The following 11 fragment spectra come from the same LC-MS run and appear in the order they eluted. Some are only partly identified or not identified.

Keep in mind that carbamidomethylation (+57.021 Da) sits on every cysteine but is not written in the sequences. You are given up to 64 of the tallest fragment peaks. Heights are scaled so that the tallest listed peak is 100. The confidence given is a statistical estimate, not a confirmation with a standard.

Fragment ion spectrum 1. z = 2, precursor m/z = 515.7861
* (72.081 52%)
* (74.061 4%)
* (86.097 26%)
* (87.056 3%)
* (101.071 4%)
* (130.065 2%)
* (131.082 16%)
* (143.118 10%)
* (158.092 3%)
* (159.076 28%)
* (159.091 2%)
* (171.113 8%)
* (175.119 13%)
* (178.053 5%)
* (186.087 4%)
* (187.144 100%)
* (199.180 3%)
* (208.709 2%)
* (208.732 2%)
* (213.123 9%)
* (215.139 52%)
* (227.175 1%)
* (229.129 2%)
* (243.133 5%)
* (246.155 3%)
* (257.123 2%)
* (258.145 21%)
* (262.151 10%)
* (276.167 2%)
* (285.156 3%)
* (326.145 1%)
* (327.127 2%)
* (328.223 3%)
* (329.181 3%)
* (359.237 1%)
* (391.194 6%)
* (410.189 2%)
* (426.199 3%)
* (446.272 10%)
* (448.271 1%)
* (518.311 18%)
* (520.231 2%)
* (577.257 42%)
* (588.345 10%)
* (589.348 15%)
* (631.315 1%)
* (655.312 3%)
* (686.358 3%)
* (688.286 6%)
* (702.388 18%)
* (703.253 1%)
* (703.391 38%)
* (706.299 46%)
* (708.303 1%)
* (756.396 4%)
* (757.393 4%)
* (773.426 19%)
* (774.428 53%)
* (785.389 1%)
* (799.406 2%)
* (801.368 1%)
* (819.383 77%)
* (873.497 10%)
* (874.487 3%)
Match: SAVANAASIAR
Posterior probability: 99%
Precursor mass error: +0.9 ppm
Protein match: Chaperonin GroEL (groEL, A0A9R0U687)
Residues: 500-510
Ions assigned: 175.119 -> y1 | 246.155 -> y2 | 359.237 -> y3 | 446.272 -> y4 | 588.345 -> y6 | 702.388 -> y7 | 773.426 -> y8 | 159.076 -> b2 | 258.145 -> b3 | 329.181 -> b4 | 158.092 -> y1-NH3 | 229.129 -> y2-NH3 | 756.396 -> y8-NH3 | 426.199 -> b5-NH3 | 131.082 -> a2 | 257.123 -> internal-ANA | 285.156 -> internal-VAN | 72.081 -> immonium V | 86.097 -> immonium L/I | 87.056 -> immonium N

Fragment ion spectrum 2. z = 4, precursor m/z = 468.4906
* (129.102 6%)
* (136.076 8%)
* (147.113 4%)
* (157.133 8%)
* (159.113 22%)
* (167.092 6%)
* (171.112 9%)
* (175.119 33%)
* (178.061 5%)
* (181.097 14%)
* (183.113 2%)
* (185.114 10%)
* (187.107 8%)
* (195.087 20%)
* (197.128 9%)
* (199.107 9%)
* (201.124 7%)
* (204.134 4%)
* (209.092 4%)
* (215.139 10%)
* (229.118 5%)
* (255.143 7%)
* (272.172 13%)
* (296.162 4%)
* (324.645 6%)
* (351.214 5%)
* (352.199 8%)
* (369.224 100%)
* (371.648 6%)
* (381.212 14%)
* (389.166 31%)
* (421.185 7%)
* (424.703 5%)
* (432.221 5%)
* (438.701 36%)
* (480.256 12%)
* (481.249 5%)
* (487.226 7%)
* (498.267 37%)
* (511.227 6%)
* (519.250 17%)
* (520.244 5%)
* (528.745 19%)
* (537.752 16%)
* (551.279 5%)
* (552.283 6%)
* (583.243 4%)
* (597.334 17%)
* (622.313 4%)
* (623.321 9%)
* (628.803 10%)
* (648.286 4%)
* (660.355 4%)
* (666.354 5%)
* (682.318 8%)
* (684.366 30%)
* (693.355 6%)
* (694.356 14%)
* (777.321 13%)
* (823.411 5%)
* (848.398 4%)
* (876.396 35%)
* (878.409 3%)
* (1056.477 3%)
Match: GHGATSHEVPTISVEPPR
Posterior probability: 99%
Precursor mass error: -0.0 ppm
Protein match: uroporphyrinogen-III C-methyltransferase (RAM_02475, A0A9R0NQX2)
Residues: 259-276
Ions assigned: 175.119 -> y1 | 272.172 -> y2 | 369.224 -> y3 | 185.114 -> y3 2+ | 498.267 -> y4 | 597.334 -> y5 | 684.366 -> y6 | 195.087 -> b2 | 511.227 -> b6 | 648.286 -> b7 | 324.645 -> b7 2+ | 777.321 -> b8 | 389.166 -> b8 2+ | 876.396 -> b9 | 438.701 -> b9 2+ | 487.226 -> b10 2+ | 537.752 -> b11 2+ | 255.143 -> y2-NH3 | 351.214 -> y3-H2O | 352.199 -> y3-NH3 | 480.256 -> y4-H2O | 666.354 -> y6-H2O | 1056.477 -> b11-H2O | 528.745 -> b11-H2O 2+ | 628.803 -> b13-H2O 2+ | 167.092 -> a2 | 848.398 -> a9 | 159.113 -> internal-SV-CO | 171.112 -> internal-PT-CO | 181.097 -> internal-PT-H2O | 183.113 -> internal-IS-H2O | 187.107 -> internal-SV | 197.128 -> internal-VP | 199.107 -> internal-PT | 201.124 -> internal-IS | 215.139 -> internal-TI | 229.118 -> internal-EV

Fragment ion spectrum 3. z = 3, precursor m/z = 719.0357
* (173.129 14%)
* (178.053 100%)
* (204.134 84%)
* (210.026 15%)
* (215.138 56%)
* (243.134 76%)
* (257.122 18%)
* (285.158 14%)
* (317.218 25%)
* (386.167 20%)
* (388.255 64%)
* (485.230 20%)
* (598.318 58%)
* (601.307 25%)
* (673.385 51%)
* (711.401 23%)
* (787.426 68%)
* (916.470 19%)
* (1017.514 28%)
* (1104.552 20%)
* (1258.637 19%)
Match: IEAGQVIADGPSTENGEVALGK
Posterior probability: 99%
Precursor mass error: +2.2 ppm
Protein match: DNA-directed RNA polymerase subunit beta (rpoB, Q9L637)
Residues: 687-708
Ions assigned: 204.134 -> y2 | 317.218 -> y3 | 388.255 -> y4 | 673.385 -> y7 | 787.426 -> y8 | 916.470 -> y9 | 1017.514 -> y10 | 1104.552 -> y11 | 601.307 -> y12 2+ | 1258.637 -> y13 | 243.134 -> b2 | 598.318 -> b6 | 711.401 -> b7 | 215.138 -> a2 | 257.122 -> internal-AGQ | 386.167 -> internal-EAGQ

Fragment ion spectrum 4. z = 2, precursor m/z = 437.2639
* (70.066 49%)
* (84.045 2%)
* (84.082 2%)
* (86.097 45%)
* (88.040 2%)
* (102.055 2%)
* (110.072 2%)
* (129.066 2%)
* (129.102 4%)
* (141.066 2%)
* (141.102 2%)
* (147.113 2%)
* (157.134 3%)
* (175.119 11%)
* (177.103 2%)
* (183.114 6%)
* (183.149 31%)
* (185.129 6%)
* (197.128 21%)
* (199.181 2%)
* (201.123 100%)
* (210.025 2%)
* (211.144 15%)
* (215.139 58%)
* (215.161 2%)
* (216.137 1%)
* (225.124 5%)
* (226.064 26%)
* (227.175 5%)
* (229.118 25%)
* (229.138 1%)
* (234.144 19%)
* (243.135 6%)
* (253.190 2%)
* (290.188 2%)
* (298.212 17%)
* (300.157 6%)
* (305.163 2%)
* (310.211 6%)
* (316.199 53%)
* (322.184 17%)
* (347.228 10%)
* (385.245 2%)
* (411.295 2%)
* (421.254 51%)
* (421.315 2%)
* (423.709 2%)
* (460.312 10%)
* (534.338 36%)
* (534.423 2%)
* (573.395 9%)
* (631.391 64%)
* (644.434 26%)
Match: ELPLVFR
Posterior probability: 98%
Precursor mass error: +1.4 ppm
Protein match: Enoyl-CoA hydratase (RAM_25440, A0A9R0NZK1)
Residues: 30-36
Ions assigned: 175.119 -> y1 | 322.184 -> y2 | 421.254 -> y3 | 534.338 -> y4 | 631.391 -> y5 | 316.199 -> y5 2+ | 243.135 -> b2 | 305.163 -> y2-NH3 | 225.124 -> b2-H2O | 102.055 -> a1 | 215.139 -> a2 | 183.149 -> internal-LP-CO | 211.144 -> internal-LP | 310.211 -> internal-PLV | 70.066 -> immonium P | 84.045 -> immonium E-H2O | 86.097 -> immonium L/I
Likely co-fragmented peptide: DLALLISK, 2+, precursor 436.77. Ions: 147.113 -> y1 | 229.118 -> b2 | 234.144 -> y2 | 300.157 -> b3 | 347.228 -> y3 | 460.312 -> y4 | 573.395 -> y5 | 644.434 -> y6

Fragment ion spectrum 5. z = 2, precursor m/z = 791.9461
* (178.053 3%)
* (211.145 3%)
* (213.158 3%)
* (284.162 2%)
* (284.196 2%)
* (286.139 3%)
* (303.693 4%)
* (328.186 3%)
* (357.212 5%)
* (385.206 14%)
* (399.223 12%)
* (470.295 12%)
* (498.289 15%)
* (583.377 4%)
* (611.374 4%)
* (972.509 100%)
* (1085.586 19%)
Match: LGLDVLPTGGAAELTR
Posterior probability: 90%
Precursor mass error: +3.2 ppm
Protein match: Citramalate synthase (RAM_08620, A0A9R0U727)
Residues: 268-283
Ions assigned: 972.509 -> y10 | 1085.586 -> y11 | 284.196 -> b3 | 399.223 -> b4 | 498.289 -> b5 | 611.374 -> b6 | 470.295 -> a5 | 583.377 -> a6 | 211.145 -> internal-LP | 213.158 -> internal-VL | 286.139 -> internal-GLD | 328.186 -> internal-LDV | 385.206 -> internal-GLDV

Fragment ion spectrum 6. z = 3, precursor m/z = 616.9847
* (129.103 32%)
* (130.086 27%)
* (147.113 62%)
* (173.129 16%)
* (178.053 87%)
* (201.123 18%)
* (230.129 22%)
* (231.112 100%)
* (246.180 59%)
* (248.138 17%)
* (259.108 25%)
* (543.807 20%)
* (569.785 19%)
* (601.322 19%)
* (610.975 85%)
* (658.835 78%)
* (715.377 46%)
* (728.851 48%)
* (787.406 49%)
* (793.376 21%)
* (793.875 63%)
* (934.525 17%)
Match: QFGSLDDLIDRVDEVK
Posterior probability: 90%
Precursor mass error: +3.1 ppm
Protein match: DNA polymerase I (polA, A0A9R0P256)
Residues: 228-243
Ions assigned: 147.113 -> y1 | 246.180 -> y2 | 543.807 -> y9 2+ | 601.322 -> y10 2+ | 658.835 -> y11 2+ | 715.377 -> y12 2+ | 787.406 -> y14 2+ | 129.103 -> y1-H2O | 130.086 -> y1-NH3 | 259.108 -> b2-NH3 | 728.851 -> b13-H2O 2+ | 793.376 -> b14-H2O 2+ | 248.138 -> a2 | 610.975 -> parent-H2O 3+ | 173.129 -> internal-SL-CO | 201.123 -> internal-SL

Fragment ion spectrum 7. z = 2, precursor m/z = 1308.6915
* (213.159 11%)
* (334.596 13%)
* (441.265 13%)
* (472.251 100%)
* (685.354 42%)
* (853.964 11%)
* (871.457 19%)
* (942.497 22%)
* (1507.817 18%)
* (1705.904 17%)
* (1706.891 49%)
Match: IVVEYYGSPTPLNQLASVNVPEAR
Posterior probability: 90%
Precursor mass error: +3.4 ppm
Protein match: Ribosome-recycling factor (frr, A0A9R0NTW1)
Residues: 40-63
Ions assigned: 472.251 -> y4 | 685.354 -> y6 | 871.457 -> y8 | 942.497 -> y9 | 1507.817 -> y14 | 1705.904 -> y16 | 213.159 -> b2 | 441.265 -> b4

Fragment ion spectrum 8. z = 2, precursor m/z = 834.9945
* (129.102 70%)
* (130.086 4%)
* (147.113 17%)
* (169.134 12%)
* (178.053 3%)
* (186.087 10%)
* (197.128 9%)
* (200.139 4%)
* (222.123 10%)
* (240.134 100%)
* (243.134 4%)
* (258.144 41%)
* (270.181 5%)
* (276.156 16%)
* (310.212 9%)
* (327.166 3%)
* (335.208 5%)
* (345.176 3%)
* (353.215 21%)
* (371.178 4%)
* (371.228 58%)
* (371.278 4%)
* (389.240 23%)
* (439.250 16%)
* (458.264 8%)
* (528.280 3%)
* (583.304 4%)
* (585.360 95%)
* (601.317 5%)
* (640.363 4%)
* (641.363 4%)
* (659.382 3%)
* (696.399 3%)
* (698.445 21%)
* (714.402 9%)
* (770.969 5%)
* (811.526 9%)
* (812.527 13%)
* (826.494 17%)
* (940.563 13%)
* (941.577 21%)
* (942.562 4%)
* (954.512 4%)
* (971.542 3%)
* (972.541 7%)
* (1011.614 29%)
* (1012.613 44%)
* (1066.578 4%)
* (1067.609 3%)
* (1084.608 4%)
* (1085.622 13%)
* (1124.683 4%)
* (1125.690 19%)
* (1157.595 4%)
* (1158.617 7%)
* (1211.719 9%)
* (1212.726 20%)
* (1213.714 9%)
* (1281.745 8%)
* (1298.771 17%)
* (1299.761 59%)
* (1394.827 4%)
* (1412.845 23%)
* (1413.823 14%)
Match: EKISSLAELLPVLEK
Posterior probability: 99%
Precursor mass error: +2.1 ppm
Protein match: Chaperonin GroEL (groEL, A0A9R0U687)
Residues: 223-237
Ions assigned: 147.113 -> y1 | 276.156 -> y2 | 389.240 -> y3 | 585.360 -> y5 | 698.445 -> y6 | 811.526 -> y7 | 940.563 -> y8 | 1011.614 -> y9 | 1124.683 -> y10 | 1211.719 -> y11 | 1298.771 -> y12 | 258.144 -> b2 | 371.228 -> b3 | 458.264 -> b4 | 971.542 -> b9 | 1084.608 -> b10 | 129.102 -> y1-H2O | 130.086 -> y1-NH3 | 1281.745 -> y12-NH3 | 1394.827 -> y13-NH3 | 240.134 -> b2-H2O | 353.215 -> b3-H2O | 640.363 -> b6-H2O | 641.363 -> b6-NH3 | 954.512 -> b9-NH3 | 1067.609 -> b10-NH3 | 826.494 -> parent-NH3 2+ | 169.134 -> internal-PV-CO | 197.128 -> internal-PV | 243.134 -> internal-EL | 310.212 -> internal-LPV

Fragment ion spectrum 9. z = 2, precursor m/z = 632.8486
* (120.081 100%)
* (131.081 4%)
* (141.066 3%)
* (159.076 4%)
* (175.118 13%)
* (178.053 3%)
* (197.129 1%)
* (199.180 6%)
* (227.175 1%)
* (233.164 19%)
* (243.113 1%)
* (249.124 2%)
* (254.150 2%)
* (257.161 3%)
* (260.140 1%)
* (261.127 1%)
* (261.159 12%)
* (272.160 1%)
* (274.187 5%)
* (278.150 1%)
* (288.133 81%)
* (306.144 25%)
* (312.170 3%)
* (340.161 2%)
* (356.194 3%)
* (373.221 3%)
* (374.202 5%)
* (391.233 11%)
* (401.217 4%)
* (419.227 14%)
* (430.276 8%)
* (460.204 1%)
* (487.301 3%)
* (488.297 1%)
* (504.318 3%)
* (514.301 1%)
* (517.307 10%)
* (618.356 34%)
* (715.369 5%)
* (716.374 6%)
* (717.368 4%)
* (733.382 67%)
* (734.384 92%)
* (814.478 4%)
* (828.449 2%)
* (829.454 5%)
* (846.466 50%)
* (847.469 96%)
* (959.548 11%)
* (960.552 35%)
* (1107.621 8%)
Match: GTFLIDTSGVVR
Posterior probability: 99%
Precursor mass error: +0.3 ppm
Protein match: Alkyl hydroperoxide reductase E (RAM_10750, A0A9R0NU11)
Residues: 118-129
Ions assigned: 175.118 -> y1 | 274.187 -> y2 | 430.276 -> y4 | 517.307 -> y5 | 618.356 -> y6 | 733.382 -> y7 | 846.466 -> y8 | 959.548 -> y9 | 159.076 -> b2 | 306.144 -> b3 | 419.227 -> b4 | 257.161 -> y2-NH3 | 715.369 -> y7-H2O | 828.449 -> y8-H2O | 141.066 -> b2-H2O | 288.133 -> b3-H2O | 401.217 -> b4-H2O | 514.301 -> b5-H2O | 131.081 -> a2 | 278.150 -> a3 | 391.233 -> a4 | 199.180 -> internal-LI-CO | 227.175 -> internal-LI | 233.164 -> internal-FL-CO | 249.124 -> internal-TF | 261.159 -> internal-FL | 120.081 -> immonium F

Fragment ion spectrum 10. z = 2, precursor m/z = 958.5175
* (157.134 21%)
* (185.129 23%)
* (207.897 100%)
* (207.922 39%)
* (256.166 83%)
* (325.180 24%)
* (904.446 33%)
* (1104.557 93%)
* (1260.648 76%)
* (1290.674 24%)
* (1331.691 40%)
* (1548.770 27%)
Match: LAALSEAGVSIWLDDLSR
Posterior probability: 90%
Precursor mass error: +8.0 ppm
Protein match: Transaldolase (tal, A0A9R0NVB3)
Residues: 6-23
Ions assigned: 904.446 -> y7 | 1104.557 -> y9 | 1260.648 -> y11 | 1331.691 -> y12 | 185.129 -> b2 | 256.166 -> b3 | 157.134 -> a2

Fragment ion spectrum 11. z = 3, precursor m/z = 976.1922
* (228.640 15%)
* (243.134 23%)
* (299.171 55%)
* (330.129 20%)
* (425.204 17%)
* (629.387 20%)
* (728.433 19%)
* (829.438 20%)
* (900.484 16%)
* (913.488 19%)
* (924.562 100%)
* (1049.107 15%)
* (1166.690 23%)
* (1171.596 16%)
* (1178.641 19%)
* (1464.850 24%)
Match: EAELEEEPTVVHVAGAVELPVVAQALAR
Posterior probability: 60%
Ions assigned: 728.433 -> y7 | 924.562 -> y9 | 1166.690 -> y11 | 1464.850 -> y15 | 1049.107 -> y21 2+ | 330.129 -> b3 | 425.204 -> b4-H2O | 243.134 -> internal-EL | 299.171 -> internal-VAQ

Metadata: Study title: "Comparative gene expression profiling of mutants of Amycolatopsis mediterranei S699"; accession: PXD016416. The specimen is from Amycolatopsis mediterranei S699. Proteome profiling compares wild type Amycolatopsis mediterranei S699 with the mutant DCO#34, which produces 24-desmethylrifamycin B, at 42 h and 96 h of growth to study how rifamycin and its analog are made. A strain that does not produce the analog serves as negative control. Conditions of this sample: material: cells. Digestion protease: trypsin. MS used: Q Exactive.